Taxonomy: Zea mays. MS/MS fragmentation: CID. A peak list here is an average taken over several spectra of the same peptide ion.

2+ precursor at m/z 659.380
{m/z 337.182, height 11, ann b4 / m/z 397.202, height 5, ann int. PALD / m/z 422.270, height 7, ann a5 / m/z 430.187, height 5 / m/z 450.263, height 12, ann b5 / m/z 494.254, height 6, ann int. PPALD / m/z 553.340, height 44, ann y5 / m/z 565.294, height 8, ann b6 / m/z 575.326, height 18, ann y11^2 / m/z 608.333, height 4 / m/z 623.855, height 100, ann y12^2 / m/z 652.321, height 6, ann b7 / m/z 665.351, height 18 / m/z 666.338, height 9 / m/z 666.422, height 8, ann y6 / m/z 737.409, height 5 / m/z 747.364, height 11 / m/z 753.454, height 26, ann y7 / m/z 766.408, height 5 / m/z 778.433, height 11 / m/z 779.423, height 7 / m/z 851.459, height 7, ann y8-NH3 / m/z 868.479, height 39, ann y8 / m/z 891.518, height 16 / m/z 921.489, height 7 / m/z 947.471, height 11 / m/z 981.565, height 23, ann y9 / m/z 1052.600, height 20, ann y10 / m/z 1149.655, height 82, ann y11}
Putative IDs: {"APPALDSLPAPLR": 0.99}
Calculated monoisotopic mass: 1316.7452 Da; Explained intensity: 80%; Residues whose order the peaks leave open: P9-R13